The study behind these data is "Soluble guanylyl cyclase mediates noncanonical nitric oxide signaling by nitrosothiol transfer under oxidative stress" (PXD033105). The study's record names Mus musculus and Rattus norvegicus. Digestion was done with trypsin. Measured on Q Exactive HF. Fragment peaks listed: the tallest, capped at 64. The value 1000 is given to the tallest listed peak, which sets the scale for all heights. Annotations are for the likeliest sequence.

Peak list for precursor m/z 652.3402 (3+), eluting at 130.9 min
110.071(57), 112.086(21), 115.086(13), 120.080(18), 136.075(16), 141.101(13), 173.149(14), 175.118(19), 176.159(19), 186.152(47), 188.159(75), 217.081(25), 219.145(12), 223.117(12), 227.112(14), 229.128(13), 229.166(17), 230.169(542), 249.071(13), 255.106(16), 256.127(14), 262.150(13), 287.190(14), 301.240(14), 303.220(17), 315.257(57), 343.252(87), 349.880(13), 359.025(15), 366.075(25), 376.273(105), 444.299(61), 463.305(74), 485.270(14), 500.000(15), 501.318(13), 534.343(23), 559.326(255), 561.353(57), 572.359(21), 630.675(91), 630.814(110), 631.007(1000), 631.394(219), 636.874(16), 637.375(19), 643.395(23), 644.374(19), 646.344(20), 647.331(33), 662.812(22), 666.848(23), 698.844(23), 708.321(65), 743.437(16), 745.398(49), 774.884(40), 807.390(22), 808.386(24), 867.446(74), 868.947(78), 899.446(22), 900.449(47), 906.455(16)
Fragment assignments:
immonium R-17	112.086
cleaved tag	230.169
int(PAS)	256.127
a1	315.257
b1	343.252
int(TDC[Methylthio])	366.075
y1	376.273
b2	444.299
y2	463.305
y3	534.343
b3	559.326
parent-64^3	631.007
y4	631.394
b9^2	662.812
y10-64^2	666.848
y10^2	698.844
b4	708.321
b5	807.390
b6	906.455
Ranked matches:
1) [TMT6plex]-LTDC[Methylthio]VVM[Oxidation]RDPASK[TMT6plex] [firm, 99%]
Molecular formula: C76[13C]8H145N19[15N]2O25S3
Theoretical neutral mass: 1954.0092 Da
Error: -5.3 ppm
Intensity explained: 67%
Cleavages seen: 10 of 12
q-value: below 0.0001
Precursor neutral mass: 1953.999 Da
Stretches of unproven order: M7-D9